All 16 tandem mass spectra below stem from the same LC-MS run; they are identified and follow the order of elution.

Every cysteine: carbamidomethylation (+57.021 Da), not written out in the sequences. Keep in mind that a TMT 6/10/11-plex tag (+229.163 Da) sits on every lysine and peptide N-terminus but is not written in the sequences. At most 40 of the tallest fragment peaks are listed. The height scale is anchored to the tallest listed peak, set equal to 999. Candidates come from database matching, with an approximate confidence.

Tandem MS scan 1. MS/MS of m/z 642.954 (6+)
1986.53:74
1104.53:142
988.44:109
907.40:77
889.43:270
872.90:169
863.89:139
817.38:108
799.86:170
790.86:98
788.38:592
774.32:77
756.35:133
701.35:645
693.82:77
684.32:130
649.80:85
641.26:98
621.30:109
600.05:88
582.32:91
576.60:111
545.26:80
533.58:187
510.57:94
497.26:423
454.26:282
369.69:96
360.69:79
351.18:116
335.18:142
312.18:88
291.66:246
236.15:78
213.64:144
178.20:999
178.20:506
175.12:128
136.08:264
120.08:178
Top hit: SHQSSYGQHGSGSSQSSGYGQHGSSSGQTSGFGQHR
Estimated confidence: 0.90
Peak identities:
| m/z | ion |
|---|---|
| 120.08 | imm F |
| 136.08 | imm Y |
| 175.12 | y1+ |
| 291.66 | b3++ |
| 312.18 | y2+ |
| 335.18 | b4++ |
| 351.18 | y6++ |
| 369.69 | b5-H2O++ |
| 454.26 | b2+ |
| 497.26 | y4+ |
| 510.57 | b13+++ |
| 582.32 | b3+ |
| 621.30 | b9++ |
| 649.80 | b10++ |
| 684.32 | y6-NH3+ |
| 701.35 | y6+ |
| 756.35 | b13-H2O++ |
| 788.38 | y7+ |
| 799.86 | b14-H2O++ |
| 863.89 | b15-H2O++ |
| 872.90 | b15++ |
| 889.43 | y8+ |
| 907.40 | b16-H2O++ |
| 988.44 | b18++ |
| 1104.53 | b8+ |

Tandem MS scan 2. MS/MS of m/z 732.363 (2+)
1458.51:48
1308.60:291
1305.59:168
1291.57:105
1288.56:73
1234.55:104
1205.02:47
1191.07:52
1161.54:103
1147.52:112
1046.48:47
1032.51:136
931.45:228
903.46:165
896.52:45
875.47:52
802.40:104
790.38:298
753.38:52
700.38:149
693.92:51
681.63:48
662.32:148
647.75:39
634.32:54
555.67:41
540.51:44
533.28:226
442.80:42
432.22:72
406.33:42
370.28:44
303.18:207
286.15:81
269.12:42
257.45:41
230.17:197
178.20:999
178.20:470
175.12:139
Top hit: STDEQLEEQR
Estimated confidence: 0.99
Peak identities:
| m/z | ion |
|---|---|
| 175.12 | y1+ |
| 230.17 | intact tag |
| 286.15 | y2-NH3+ |
| 303.18 | y2+ |
| 432.22 | y3+ |
| 533.28 | b3+ |
| 634.32 | a4+ |
| 662.32 | b4+ |
| 790.38 | b5+ |
| 802.40 | y6+ |
| 903.46 | b6+ |
| 931.45 | y7+ |
| 1032.51 | b7+ |
| 1046.48 | y8+ |
| 1147.52 | y9+ |
| 1161.54 | b8+ |

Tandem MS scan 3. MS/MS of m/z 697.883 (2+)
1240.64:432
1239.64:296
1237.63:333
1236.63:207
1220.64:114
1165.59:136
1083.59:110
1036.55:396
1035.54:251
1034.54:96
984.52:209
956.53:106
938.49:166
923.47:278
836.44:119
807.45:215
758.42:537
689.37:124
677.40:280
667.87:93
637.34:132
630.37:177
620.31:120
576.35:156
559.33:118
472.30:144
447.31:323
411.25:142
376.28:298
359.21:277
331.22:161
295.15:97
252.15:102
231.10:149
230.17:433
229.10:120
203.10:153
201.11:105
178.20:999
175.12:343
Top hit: ELSAQPEVHR
Estimated confidence: 0.99
Peak identities:
| m/z | ion |
|---|---|
| 175.12 | y1+ |
| 230.17 | intact tag |
| 295.15 | y2-NH3+ |
| 331.22 | a1+ |
| 359.21 | b1+ |
| 411.25 | y3+ |
| 472.30 | b2+ |
| 559.33 | b3+ |
| 620.31 | y5-NH3+ |
| 630.37 | b4+ |
| 637.34 | y5+ |
| 689.37 | p-NH3++ |
| 758.42 | b5+ |
| 836.44 | y7+ |
| 923.47 | y8+ |
| 956.53 | a7+ |
| 984.52 | b7+ |
| 1036.55 | y9+ |
| 1083.59 | b8+ |
| 1220.64 | b9+ |

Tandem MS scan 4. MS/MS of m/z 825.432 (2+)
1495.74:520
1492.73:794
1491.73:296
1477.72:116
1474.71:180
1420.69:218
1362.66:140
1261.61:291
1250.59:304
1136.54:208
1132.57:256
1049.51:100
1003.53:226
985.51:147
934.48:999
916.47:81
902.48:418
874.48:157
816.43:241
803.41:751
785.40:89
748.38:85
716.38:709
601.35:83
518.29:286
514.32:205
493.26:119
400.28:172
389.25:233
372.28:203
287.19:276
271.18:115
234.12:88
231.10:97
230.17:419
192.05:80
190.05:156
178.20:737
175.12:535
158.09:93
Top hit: GLNSDSVTEETLR
Estimated confidence: 0.99
Peak identities:
| m/z | ion |
|---|---|
| 158.09 | y1-NH3+ |
| 175.12 | y1+ |
| 230.17 | intact tag |
| 231.10 | internal TE |
| 271.18 | y2-NH3+ |
| 287.19 | b1+ |
| 372.28 | a2+ |
| 389.25 | y3+ |
| 400.28 | b2+ |
| 514.32 | b3+ |
| 518.29 | y4+ |
| 601.35 | b4+ |
| 716.38 | b5+ |
| 748.38 | y6+ |
| 785.40 | b6-H2O+ |
| 803.41 | b6+ |
| 816.43 | p-H2O++ |
| 874.48 | a7+ |
| 902.48 | b7+ |
| 916.47 | y8-H2O+ |
| 934.48 | y8+ |
| 985.51 | b8-H2O+ |
| 1003.53 | b8+ |
| 1049.51 | y9+ |
| 1132.57 | b9+ |
| 1136.54 | y10+ |
| 1250.59 | y11+ |
| 1261.61 | b10+ |
| 1362.66 | b11+ |

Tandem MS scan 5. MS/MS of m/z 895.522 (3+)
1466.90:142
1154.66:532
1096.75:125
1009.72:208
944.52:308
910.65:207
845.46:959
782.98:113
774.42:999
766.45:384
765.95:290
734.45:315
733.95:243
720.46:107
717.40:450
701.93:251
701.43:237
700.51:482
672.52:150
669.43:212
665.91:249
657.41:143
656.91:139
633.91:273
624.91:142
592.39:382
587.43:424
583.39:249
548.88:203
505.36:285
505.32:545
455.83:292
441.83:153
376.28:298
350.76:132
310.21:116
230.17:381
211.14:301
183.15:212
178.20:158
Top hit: KIPIVSSM(ox)AEPLVAGPDEK
Estimated confidence: 0.99
Peak identities:
| m/z | ion |
|---|---|
| 183.15 | internal IP-CO |
| 211.14 | internal IP |
| 230.17 | intact tag |
| 310.21 | internal PIV |
| 350.76 | b2++ |
| 376.28 | y1+ |
| 455.83 | b4++ |
| 505.32 | y2+ |
| 505.36 | b5++ |
| 548.88 | b6++ |
| 583.39 | b7-H2O++ |
| 587.43 | b1+ |
| 592.39 | b7++ |
| 656.91 | b8-H2O++ |
| 657.41 | b8-H2O++ 13C |
| 665.91 | b8++ |
| 672.52 | a2+ |
| 700.51 | b2+ |
| 701.43 | b9++ |
| 701.93 | b9++ 13C |
| 717.40 | y4+ |
| 765.95 | b10++ |
| 766.45 | b10++ 13C |
| 774.42 | y5+ |
| 845.46 | y6+ |
| 910.65 | b4+ |
| 944.52 | y7+ |
| 1009.72 | b5+ |
| 1096.75 | b6+ |
| 1154.66 | y9+ |
| 1466.90 | b10-CH4SO+ |

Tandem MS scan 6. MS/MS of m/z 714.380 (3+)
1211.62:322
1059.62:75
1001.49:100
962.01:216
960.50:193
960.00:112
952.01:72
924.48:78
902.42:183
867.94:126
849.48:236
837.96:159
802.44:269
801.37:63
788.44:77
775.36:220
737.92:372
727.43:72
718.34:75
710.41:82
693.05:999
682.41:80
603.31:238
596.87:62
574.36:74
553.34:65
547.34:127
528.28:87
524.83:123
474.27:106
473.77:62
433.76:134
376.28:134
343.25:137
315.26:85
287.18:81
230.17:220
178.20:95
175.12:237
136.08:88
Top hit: LFGYRPLVTM(ox)DEAVER
Estimated confidence: 0.99
Peak identities:
| m/z | ion |
|---|---|
| 136.08 | imm Y |
| 175.12 | y1+ |
| 230.17 | intact tag |
| 315.26 | a1+ |
| 343.25 | b1+ |
| 433.76 | b5++ |
| 473.77 | b6-NH3++ |
| 474.27 | y4+ |
| 547.34 | b3+ |
| 603.31 | y5+ |
| 682.41 | a4+ |
| 693.05 | p-CH4SO+++ |
| 710.41 | b4+ |
| 718.34 | y6+ |
| 801.37 | y7-CH4SO+ |
| 849.48 | b5-NH3+ |
| 902.42 | y8-CH4SO+ |
| 1001.49 | y9-CH4SO+ |
| 1059.62 | b7-NH3+ |
| 1211.62 | y11-CH4SO+ |

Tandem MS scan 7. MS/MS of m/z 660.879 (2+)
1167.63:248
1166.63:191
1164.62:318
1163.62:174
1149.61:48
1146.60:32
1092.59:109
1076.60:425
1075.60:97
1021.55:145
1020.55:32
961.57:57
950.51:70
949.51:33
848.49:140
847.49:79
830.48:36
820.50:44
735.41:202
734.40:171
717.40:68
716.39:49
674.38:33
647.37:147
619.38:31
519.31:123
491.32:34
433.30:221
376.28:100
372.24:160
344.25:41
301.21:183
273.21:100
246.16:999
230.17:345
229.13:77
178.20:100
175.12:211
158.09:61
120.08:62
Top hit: AAFQSLLDAR
Estimated confidence: 0.99
Peak identities:
| m/z | ion |
|---|---|
| 120.08 | imm F |
| 158.09 | y1-NH3+ |
| 175.12 | y1+ |
| 229.13 | y2-NH3+ |
| 230.17 | intact tag |
| 246.16 | y2+ |
| 273.21 | a1+ |
| 301.21 | b1+ |
| 344.25 | a2+ |
| 372.24 | b2+ |
| 491.32 | a3+ |
| 519.31 | b3+ |
| 619.38 | a4+ |
| 647.37 | b4+ |
| 674.38 | y6+ |
| 716.39 | b5-H2O+ |
| 734.40 | b5+ |
| 847.49 | b6+ |
| 949.51 | y8+ |
| 1020.55 | y9+ |
| 1075.60 | b8+ |

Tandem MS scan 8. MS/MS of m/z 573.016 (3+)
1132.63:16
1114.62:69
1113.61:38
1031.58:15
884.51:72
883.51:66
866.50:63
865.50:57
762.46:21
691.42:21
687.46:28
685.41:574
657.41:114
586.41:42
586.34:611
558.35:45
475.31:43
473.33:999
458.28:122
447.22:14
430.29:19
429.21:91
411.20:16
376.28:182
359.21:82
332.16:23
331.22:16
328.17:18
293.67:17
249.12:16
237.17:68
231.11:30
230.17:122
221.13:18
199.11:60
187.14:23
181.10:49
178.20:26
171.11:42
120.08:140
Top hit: EVQVPTFTIPK
Estimated confidence: 0.99
Peak identities:
| m/z | ion |
|---|---|
| 120.08 | imm F |
| 171.11 | internal PT-CO |
| 181.10 | internal PT-H2O |
| 199.11 | internal PT |
| 221.13 | internal TF-CO |
| 230.17 | intact tag |
| 231.11 | internal TF-H2O |
| 237.17 | y2++ |
| 249.12 | internal TF |
| 331.22 | a1+ |
| 359.21 | b1+ |
| 376.28 | y1+ |
| 430.29 | a2+ |
| 447.22 | internal PTFT |
| 458.28 | b2+ |
| 473.33 | y2+ |
| 558.35 | a3+ |
| 586.34 | b3+ |
| 586.41 | y3+ |
| 657.41 | a4+ |
| 685.41 | b4+ |
| 687.46 | y4+ |
| 865.50 | b6-H2O+ |
| 866.50 | b6-H2O+ 13C |
| 883.51 | b6+ |
| 884.51 | b6+ 13C |
| 1113.61 | b8-H2O+ |

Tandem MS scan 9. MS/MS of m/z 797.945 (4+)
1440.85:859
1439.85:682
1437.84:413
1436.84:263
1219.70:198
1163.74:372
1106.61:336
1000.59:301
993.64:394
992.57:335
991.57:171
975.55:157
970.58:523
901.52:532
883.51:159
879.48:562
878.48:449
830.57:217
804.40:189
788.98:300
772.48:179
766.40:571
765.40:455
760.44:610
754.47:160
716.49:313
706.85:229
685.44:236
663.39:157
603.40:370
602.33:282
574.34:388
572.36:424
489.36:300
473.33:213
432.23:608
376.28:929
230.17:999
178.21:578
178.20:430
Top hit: LSAAISEVVSQTPAPSTHAAAPLPGTEK
Estimated confidence: 0.90
Peak identities:
| m/z | ion |
|---|---|
| 230.17 | intact tag |
| 376.28 | y1+ |
| 473.33 | a3+ |
| 572.36 | b4+ |
| 663.39 | y4+ |
| 685.44 | b5+ |
| 754.47 | b6-H2O+ |
| 760.44 | y5+ |
| 772.48 | b6+ |
| 878.48 | y16-H2O++ |
| 883.51 | b7-H2O+ |
| 901.52 | b7+ |
| 970.58 | y7+ |
| 1000.59 | b8+ |
Further peaks fit a co-eluting peptide: SDGIYIINLK, charge 2, m/z 797.48; its peaks: b2+ 432.23, y2+ 489.36, b4+ 602.33, y3+ 603.40, y4+ 716.49, b5+ 765.40, b7+ 991.57

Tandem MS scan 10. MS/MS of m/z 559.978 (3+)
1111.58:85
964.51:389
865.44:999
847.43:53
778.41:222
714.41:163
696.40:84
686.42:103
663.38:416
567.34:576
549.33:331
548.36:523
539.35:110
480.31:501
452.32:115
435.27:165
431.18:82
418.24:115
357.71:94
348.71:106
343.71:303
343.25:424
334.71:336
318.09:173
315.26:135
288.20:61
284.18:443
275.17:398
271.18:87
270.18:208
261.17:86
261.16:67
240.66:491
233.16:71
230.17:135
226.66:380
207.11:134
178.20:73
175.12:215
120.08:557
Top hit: LHSFVSDDIFLR
Estimated confidence: 0.99
Peak identities:
| m/z | ion |
|---|---|
| 120.08 | imm F |
| 175.12 | y1+ |
| 230.17 | intact tag |
| 233.16 | internal IF-CO |
| 240.66 | b2++ |
| 261.16 | internal IF |
| 271.18 | y2-NH3+ |
| 275.17 | b3-H2O++ |
| 284.18 | b3++ |
| 288.20 | y2+ |
| 315.26 | a1+ |
| 318.09 | internal SDD |
| 343.25 | b1+ |
| 348.71 | b4-H2O++ |
| 357.71 | b4++ |
| 418.24 | y3-NH3+ |
| 431.18 | internal SDDI |
| 435.27 | y3+ |
| 452.32 | a2+ |
| 480.31 | b2+ |
| 539.35 | a3+ |
| 548.36 | y4+ |
| 549.33 | b3-H2O+ |
| 567.34 | b3+ |
| 663.38 | y5+ |
| 686.42 | a4+ |
| 696.40 | b4-H2O+ |
| 714.41 | b4+ |
| 778.41 | y6+ |
| 847.43 | y7-H2O+ |
| 865.44 | y7+ |
| 964.51 | y8+ |
| 1111.58 | y9+ |

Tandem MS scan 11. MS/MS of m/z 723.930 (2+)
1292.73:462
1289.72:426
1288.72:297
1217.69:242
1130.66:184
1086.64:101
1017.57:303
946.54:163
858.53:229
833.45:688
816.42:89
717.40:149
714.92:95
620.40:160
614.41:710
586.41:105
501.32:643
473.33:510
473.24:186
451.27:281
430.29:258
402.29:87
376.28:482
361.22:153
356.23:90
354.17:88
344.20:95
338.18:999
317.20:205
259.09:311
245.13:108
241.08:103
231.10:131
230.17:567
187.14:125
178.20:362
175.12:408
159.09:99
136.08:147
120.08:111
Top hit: SLAIPFVEVSR
Estimated confidence: 0.99
Peak identities:
| m/z | ion |
|---|---|
| 120.08 | imm F |
| 175.12 | y1+ |
| 230.17 | intact tag |
| 245.13 | internal PF |
| 317.20 | b1+ |
| 344.20 | y3-NH3+ |
| 361.22 | y3+ |
| 402.29 | a2+ |
| 430.29 | b2+ |
| 473.24 | y4-NH3+ |
| 473.33 | a3+ |
| 501.32 | b3+ |
| 586.41 | a4+ |
| 614.41 | b4+ |
| 714.92 | p-H2O++ |
| 816.42 | y7-NH3+ |
| 833.45 | y7+ |
| 858.53 | b6+ |
| 946.54 | y8+ |
| 1017.57 | y9+ |
| 1086.64 | b8+ |
| 1130.66 | y10+ |

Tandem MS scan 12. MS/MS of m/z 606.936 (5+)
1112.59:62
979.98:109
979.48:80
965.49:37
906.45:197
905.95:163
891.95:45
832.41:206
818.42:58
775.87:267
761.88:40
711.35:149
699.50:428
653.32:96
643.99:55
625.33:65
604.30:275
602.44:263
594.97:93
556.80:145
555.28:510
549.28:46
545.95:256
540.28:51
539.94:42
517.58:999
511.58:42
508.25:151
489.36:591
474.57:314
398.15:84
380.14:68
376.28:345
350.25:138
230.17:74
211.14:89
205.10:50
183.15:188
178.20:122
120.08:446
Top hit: RPQTVEGDHGDEIFFVFGAPLLK
Estimated confidence: 0.99
Peak identities:
| m/z | ion |
|---|---|
| 120.08 | imm F |
| 183.15 | internal PL-CO |
| 205.10 | internal FG |
| 211.14 | internal PL |
| 230.17 | intact tag |
| 350.25 | y4++ |
| 376.28 | y1+ |
| 474.57 | b11+++ |
| 489.36 | y2+ |
| 517.58 | b12+++ |
| 555.28 | b13+++ |
| 556.80 | b8++ |
| 602.44 | y3+ |
| 604.30 | b14+++ |
| 625.33 | b9++ |
| 653.32 | b15+++ |
| 699.50 | y4+ |
| 711.35 | b11++ |
| 775.87 | b12++ |
| 832.41 | b13++ |
| 905.95 | b14++ |
| 906.45 | b14++ 13C |
| 979.48 | b15++ |
| 979.98 | b15++ 13C |
| 1112.59 | b8+ |

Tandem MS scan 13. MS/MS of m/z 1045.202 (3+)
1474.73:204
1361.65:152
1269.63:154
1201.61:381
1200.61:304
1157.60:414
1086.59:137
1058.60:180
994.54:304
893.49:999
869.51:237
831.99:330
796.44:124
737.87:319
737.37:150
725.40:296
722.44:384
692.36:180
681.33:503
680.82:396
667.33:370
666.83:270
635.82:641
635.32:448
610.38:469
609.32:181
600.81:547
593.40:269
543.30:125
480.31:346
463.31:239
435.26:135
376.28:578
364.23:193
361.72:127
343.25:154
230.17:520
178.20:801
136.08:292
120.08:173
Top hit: IHLEFSEDCLYLNIYTPADFSK
Estimated confidence: 0.99
Peak identities:
| m/z | ion |
|---|---|
| 120.08 | imm F |
| 136.08 | imm Y |
| 230.17 | intact tag |
| 343.25 | b1+ |
| 361.72 | b4++ |
| 376.28 | y1+ |
| 435.26 | b5++ |
| 463.31 | y2+ |
| 480.31 | b2+ |
| 543.30 | b7++ |
| 593.40 | b3+ |
| 600.81 | b8++ |
| 610.38 | y3+ |
| 680.82 | b9++ |
| 681.33 | b9++ 13C |
| 722.44 | b4+ |
| 725.40 | y4+ |
| 737.37 | b10++ |
| 796.44 | y5+ |
| 869.51 | b5+ |
| 893.49 | y6+ |
| 994.54 | y7+ |
| 1157.60 | y8+ |
| 1200.61 | b8+ |
| 1201.61 | b8+ 13C |

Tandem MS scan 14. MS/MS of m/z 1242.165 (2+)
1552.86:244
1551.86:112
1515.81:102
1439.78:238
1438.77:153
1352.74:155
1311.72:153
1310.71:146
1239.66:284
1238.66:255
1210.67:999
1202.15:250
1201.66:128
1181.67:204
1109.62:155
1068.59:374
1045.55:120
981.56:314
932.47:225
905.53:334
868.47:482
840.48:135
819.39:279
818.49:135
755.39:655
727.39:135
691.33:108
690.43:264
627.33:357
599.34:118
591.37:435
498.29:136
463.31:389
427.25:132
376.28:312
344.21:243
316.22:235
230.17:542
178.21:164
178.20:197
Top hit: NM(ox)AEQIIQEIYSQVQSK
Estimated confidence: 0.99
Peak identities:
| m/z | ion |
|---|---|
| 230.17 | intact tag |
| 316.22 | a1+ |
| 344.21 | b1+ |
| 376.28 | y1+ |
| 427.25 | b2-CH4SO+ |
| 463.31 | y2+ |
| 498.29 | b3-CH4SO+ |
| 591.37 | y3+ |
| 627.33 | b4-CH4SO+ |
| 690.43 | y4+ |
| 691.33 | b4+ |
| 755.39 | b5-CH4SO+ |
| 818.49 | y5+ |
| 819.39 | b5+ |
| 868.47 | b6-CH4SO+ |
| 905.53 | y6+ |
| 932.47 | b6+ |
| 981.56 | b7-CH4SO+ |
| 1045.55 | b7+ |
| 1068.59 | y7+ |
| 1109.62 | b8-CH4SO+ |
| 1181.67 | y8+ |
| 1238.66 | b9-CH4SO+ |
| 1239.66 | b9-CH4SO+ 13C |
| 1310.71 | y9+ |
| 1311.72 | y9+ 13C |
| 1438.77 | y10+ |
| 1439.78 | y10+ 13C |
| 1551.86 | y11+ |

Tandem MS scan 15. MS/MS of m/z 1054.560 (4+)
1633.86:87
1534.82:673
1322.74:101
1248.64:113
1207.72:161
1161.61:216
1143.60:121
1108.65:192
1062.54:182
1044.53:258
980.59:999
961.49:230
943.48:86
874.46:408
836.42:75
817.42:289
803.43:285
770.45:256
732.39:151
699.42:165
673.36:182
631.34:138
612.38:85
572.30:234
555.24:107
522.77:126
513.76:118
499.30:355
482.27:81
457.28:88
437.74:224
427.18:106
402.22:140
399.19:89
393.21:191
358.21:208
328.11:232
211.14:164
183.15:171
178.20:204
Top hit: SWQTAASTVSASNLIYPIFVTDVPDDVQPIASLPGVAR
Estimated confidence: 0.90
Peak identities:
| m/z | ion |
|---|---|
| 183.15 | internal PI-CO |
| 211.14 | internal PI |
| 328.11 | internal PDD |
| 358.21 | internal PIF |
| 427.18 | internal DVPD |
| 457.28 | internal PIFV |
| 482.27 | y5-NH3+ |
| 499.30 | y5+ |
| 555.24 | internal PDDVQ |
| 612.38 | y6+ |
| 631.34 | b3+ |
| 673.36 | internal PIFVTD |
| 699.42 | y7+ |
| 732.39 | b4+ |
| 770.45 | y8+ |
| 803.43 | b5+ |
| 874.46 | b6+ |
| 943.48 | b7-H2O+ |
| 961.49 | b7+ |
| 980.59 | y10+ |
| 1044.53 | b8-H2O+ |
| 1062.54 | b8+ |
| 1108.65 | y11+ |
| 1143.60 | b9-H2O+ |
| 1161.61 | b9+ |
| 1207.72 | y12+ |
| 1248.64 | b10+ |
| 1322.74 | y13+ |
| 1534.82 | y15+ |

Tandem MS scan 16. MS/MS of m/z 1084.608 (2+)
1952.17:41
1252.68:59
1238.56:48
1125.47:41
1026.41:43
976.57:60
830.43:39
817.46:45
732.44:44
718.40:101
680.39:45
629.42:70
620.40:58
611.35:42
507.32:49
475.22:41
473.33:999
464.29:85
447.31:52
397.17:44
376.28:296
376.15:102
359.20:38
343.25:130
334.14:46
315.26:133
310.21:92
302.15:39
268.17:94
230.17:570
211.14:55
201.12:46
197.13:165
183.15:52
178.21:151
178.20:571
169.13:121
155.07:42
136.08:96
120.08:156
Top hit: LPYDVVNFEIELMK
Estimated confidence: 0.99
Peak identities:
| m/z | ion |
|---|---|
| 120.08 | imm F |
| 136.08 | imm Y |
| 230.17 | intact tag |
| 315.26 | a1+ |
| 343.25 | b1+ |
| 376.15 | internal PYD |
| 376.28 | y1+ |
| 475.22 | internal PYDV |
| 507.32 | y2+ |
| 620.40 | y3+ |
| 718.40 | b4+ |
| 817.46 | b5+ |
| 1252.68 | y8+ |

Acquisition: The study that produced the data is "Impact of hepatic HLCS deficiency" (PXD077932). Species of origin: Mus musculus. Recorded for this sample: run type: fraction series; material: liver; genotype: Hlcs floxed; time: 24 h fasted; tmt mix: eGFP-injected control and iCre-injected Hlcs liver knockout; fraction: 10. Protease used: trypsin. Acquisition: HCD on Orbitrap Fusion Lumos.